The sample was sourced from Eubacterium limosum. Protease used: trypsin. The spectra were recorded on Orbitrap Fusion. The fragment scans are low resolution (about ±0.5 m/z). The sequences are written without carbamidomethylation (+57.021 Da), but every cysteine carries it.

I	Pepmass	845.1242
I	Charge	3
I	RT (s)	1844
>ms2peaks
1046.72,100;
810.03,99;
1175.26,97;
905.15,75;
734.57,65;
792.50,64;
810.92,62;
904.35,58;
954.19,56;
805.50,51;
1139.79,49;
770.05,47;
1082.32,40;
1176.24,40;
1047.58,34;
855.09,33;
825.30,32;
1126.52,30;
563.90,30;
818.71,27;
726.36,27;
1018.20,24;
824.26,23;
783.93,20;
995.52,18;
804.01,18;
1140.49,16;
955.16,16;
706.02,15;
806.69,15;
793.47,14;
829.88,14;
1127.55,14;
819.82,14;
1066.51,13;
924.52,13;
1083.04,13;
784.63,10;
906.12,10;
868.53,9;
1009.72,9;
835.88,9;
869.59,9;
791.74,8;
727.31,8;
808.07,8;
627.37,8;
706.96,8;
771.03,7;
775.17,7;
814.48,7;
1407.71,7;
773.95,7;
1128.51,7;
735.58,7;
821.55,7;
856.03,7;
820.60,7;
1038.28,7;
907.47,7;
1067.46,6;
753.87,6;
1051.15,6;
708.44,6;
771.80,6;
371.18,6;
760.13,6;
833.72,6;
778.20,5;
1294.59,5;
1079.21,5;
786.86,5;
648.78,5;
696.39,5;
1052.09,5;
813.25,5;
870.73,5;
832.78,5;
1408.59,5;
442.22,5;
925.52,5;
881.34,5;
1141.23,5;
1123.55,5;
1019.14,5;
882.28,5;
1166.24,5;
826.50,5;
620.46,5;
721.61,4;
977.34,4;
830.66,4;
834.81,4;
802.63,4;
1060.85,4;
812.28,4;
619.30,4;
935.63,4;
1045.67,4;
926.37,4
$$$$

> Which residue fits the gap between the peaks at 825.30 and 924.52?
The gap comes to 99.22. The residue that fits is valine (V), residue mass 99.07.

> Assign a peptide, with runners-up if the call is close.
ALADAGQVVVAAGGGGIPVYAQGNHLK 99%

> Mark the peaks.
b4 at 371.18; b5 at 442.22; y10++ at 563.90; b15++ at 619.30; b7 at 627.37; y6 at 696.39; y14++ at 706.02; b8 at 726.36; b8 iso1 at 727.31; y15++ at 734.57; y16++ at 770.05; y25+++ at 783.93; y17++ at 805.50; b9 at 825.30; y18++ at 855.09; y19++ at 904.35; b10-NH3 at 907.47; b10 at 924.52; b10 iso1 at 925.52; y20++ at 954.19; b11 at 995.52; y21++ at 1018.20; y22++ at 1046.72; b12 at 1066.51; b12 iso1 at 1067.46; y23++ at 1082.32; b13 at 1123.55; y10 at 1126.52; y10 iso1 at 1127.55; y24++ at 1139.79; y25++ at 1175.26; b16 at 1294.59; b17 at 1407.71; b17 iso1 at 1408.59

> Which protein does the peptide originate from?
Carbamate kinase (arcC, A0AAC9W4L9), residues 177 to 203.

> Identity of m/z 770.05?
m/z: 770.05 | Ion: y16++ | Description: the last 16 residues (AGGGGIPVYAQGNHLK), charge 2+